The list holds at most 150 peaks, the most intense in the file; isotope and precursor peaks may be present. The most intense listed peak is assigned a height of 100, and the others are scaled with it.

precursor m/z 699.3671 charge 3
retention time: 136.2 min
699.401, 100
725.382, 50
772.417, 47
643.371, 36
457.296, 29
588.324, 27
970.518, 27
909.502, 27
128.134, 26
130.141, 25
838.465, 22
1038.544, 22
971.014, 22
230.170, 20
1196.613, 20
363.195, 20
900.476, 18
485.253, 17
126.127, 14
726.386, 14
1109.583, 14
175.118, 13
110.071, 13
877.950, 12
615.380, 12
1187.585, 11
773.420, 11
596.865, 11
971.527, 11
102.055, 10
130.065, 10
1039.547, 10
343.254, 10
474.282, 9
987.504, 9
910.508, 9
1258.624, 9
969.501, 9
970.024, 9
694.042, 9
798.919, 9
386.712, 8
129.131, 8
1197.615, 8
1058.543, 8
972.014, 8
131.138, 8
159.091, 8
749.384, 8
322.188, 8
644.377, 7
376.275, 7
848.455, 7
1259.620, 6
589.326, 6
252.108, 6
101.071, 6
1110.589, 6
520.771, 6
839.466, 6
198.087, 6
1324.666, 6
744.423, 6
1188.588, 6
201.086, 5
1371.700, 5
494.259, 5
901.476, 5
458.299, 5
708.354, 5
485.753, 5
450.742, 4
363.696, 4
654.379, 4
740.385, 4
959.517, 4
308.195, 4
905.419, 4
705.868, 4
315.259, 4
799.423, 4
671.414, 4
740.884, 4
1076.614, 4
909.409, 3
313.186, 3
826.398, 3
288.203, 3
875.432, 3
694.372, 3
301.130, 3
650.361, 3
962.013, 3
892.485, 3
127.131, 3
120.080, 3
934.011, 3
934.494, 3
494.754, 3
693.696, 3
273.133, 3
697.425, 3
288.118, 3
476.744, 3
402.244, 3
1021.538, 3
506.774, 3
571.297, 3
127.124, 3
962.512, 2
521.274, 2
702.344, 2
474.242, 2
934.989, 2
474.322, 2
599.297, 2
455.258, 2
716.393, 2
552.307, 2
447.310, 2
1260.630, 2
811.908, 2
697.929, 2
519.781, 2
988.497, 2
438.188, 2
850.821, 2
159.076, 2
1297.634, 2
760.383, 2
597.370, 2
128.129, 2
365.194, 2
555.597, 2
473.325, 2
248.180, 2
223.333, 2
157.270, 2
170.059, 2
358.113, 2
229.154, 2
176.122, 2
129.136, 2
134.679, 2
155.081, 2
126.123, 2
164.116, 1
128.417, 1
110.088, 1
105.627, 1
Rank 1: (tmt)-INWEQSAEAIHNWIR
Match probability: 0.99
Modified residues: a TMT 6/10/11-plex tag on the N-terminus | Molecular formula: C92[13C]4H143N26[15N]O26 | Cleavages seen: 14 of 14 | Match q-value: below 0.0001 | Protein match: 10-formyltetrahydrofolate dehydrogenase (ALDH1L1, A0ABI7XFW3) | Species: Felis catus | Neutral mass: 2095.079 Da | Order not shown by the fragments: none
Peak labels:
- 101.071: immonium Q
- 102.055: immonium E
- 110.071: immonium H
- 126.123: reporter ion
- 126.127: reporter ion
- 127.124: reporter ion
- 127.131: reporter ion
- 128.129: reporter ion
- 128.134: reporter ion
- 129.131: reporter ion
- 129.136: reporter ion
- 130.141: reporter ion
- 131.138: reporter ion
- 159.076: internal-SA
- 159.091: immonium W
- 175.118: y_1
- 176.122: y_1 M+1
- 201.086: internal-AE
- 230.170: tag ion
- 252.108: internal-HN
- 273.133: internal-NW-28
- 288.118: internal-SAE
- 288.203: y_2
- 301.130: internal-NW
- 315.259: a_1
- 322.188: internal-AIH
- 343.254: b_1
- 363.195: y_5^2
- 363.696: y_5^2 M+1
- 365.194: internal-IHN
- 438.188: internal-HNW
- 455.258: y_7^2
- 457.296: b_2
- 458.299: b_2 M+1
- 474.282: y_3
- 519.781: y_8^2
- 571.297: y_4-17
- 588.324: y_4
- 589.326: y_4 M+1
- 615.380: a_3
- 643.371: b_3
- 644.377: b_3 M+1
- 693.696: p-17^3
- 708.354: y_5-17
- 725.382: y_5
- 726.386: y_5 M+1
- 744.423: a_4
- 772.417: b_4
- 773.420: b_4 M+1
- 811.908: b_12^2
- 838.465: y_6
- 839.466: y_6 M+1
- 900.476: b_5
- 901.476: b_5 M+1
- 909.502: y_7
- 910.508: y_7 M+1
- 959.517: a_6
- 969.501: b_6-18
- 987.504: b_6
- 1038.544: y_8
- 1039.547: y_8 M+1
- 1058.543: b_7
- 1109.583: y_9
- 1110.589: y_9 M+1
- 1187.585: b_8
- 1188.588: b_8 M+1
- 1196.613: y_10
- 1197.615: y_10 M+1
- 1258.624: b_9
- 1259.620: b_9 M+1
- 1260.630: b_9 M+2
- 1324.666: y_11
- 1371.700: b_10

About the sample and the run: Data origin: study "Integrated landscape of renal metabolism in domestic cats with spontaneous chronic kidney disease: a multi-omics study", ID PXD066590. The sample originates from Felis catus. Sample details: material: kidney medulla. Enzymatic digestion was performed using trypsin. Source instrument: Orbitrap Fusion Lumos.